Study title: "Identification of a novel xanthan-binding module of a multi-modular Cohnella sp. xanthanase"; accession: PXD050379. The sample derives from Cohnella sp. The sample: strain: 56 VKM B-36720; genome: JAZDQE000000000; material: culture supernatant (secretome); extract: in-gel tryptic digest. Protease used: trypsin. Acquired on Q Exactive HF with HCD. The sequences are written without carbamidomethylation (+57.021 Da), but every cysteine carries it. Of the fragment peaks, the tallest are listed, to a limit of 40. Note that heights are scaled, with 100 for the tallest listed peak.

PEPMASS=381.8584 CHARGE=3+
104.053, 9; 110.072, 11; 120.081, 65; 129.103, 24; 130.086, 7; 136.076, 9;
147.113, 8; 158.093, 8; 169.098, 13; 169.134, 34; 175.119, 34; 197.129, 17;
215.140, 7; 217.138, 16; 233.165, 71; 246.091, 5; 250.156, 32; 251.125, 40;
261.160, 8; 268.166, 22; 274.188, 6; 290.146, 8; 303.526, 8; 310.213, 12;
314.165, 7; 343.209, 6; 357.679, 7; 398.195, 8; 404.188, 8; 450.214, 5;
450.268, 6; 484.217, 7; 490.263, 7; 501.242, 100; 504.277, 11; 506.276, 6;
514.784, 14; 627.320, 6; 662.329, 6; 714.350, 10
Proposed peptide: LMNASHDSLR
Confidence: 0.99
Calculated mass: 1142.5502 Da
Mass error: +2.7 ppm
Share of listed intensity explained: 18%
Cleavages seen: 5 of 9
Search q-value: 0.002
Measured neutral mass: 1142.553 Da
Specificity: one end was not made by the enzyme
Order not shown by the fragments: L1-M2, N3-A4, D7-L9
Peaks accounted for: y1 (175.119), a2 (217.138), immonium H (110.072), y6 (714.350), immonium M (104.053), y1-NH3 (158.093), y6++ (357.679), y5++ (314.165), y4 (490.263), y5 (627.320), y8++ (450.214)